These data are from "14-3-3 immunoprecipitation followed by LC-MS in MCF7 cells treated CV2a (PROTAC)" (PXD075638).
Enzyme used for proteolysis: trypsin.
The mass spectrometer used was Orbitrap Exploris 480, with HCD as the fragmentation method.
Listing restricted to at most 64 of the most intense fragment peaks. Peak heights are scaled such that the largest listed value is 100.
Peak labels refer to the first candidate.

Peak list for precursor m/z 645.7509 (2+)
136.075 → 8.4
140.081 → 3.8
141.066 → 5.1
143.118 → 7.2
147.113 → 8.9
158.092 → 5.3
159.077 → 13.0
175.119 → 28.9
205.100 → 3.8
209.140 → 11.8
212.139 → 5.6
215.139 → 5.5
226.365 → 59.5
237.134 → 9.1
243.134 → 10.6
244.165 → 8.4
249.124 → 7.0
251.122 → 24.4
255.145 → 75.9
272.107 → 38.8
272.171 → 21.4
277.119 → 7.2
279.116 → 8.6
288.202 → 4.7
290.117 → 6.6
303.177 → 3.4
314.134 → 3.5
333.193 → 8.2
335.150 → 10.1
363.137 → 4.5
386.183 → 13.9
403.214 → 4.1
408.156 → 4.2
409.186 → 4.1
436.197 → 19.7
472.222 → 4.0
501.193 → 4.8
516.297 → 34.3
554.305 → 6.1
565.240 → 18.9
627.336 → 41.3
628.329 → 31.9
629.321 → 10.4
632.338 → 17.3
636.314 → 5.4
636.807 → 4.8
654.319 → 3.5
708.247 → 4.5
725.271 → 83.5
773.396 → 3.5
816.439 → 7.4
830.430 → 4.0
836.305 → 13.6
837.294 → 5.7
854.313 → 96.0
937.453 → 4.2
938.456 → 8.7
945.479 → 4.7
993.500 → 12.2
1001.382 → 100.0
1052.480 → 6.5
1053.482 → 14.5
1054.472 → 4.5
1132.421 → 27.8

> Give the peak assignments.
b2-H2O: 141.07
y1-NH3: 158.09
b2: 159.08
y1: 175.12
internal FE-CO: 249.12
internal MF-CO: 251.12
b3-H2O: 272.11
internal FE: 277.12
internal MF: 279.12
b3: 290.12
y2: 335.15
y5 2+: 363.14
internal MFE: 408.16
y3: 436.20
y7 2+: 501.19
y4: 565.24
b6-H2O: 708.25
y5: 725.27
y6-H2O: 836.31
b7-H2O: 837.29
y6: 854.31
y7: 1001.38
y8: 1132.42

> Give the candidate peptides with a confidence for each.
GTMFEC[+57.0215]ETC[+57.0215]R
Reliability: 0.99

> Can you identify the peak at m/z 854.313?
The signal at m/z 854.313 is annotated y6: the last 6 residues (ECETCR), charge 1+.

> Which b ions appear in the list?
b2 and b3.

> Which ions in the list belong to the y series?
y1, y2, y3, y4, y5, y6, y7 and y8.